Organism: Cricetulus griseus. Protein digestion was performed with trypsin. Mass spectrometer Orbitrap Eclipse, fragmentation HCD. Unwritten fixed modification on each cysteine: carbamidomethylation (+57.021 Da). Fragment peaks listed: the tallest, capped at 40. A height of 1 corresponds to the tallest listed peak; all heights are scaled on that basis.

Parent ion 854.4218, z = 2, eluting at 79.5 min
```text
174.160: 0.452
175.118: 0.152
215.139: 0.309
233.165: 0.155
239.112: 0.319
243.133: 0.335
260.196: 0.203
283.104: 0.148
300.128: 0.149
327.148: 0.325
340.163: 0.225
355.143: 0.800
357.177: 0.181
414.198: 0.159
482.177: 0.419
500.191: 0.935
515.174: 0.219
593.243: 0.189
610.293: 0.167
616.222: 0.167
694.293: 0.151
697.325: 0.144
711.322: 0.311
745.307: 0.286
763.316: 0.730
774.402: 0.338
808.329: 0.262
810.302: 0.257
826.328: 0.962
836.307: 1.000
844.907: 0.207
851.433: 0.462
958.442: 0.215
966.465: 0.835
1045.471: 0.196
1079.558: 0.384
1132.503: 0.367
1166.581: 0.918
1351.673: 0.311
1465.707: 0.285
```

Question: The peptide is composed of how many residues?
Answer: Length: 15 residues.

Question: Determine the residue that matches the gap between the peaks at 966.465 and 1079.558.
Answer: The peaks are 113.093 apart, matching leucine or isoleucine (L/I) with residue mass 113.084.

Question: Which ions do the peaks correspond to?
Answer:
ion	m/z
y_2	260.20
y_7	851.43
y_8	966.47
y_9	1079.56
y_10	1166.58
y_12	1351.67
y_13	1465.71
b_2	243.13
b_3	357.18
b_4	414.20
a_2	215.14
NGQ internal	300.13

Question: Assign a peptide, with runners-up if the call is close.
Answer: IENGQSLDGCFQVIK 99%
Probably mixed in: GSLGGGFSSGGFSGGSFSR, 2+, precursor 854.39. Ions: y_1 175.12, y_6 610.29, y_7 697.33, y_10 958.44, y_11 1045.47, y_12 1132.50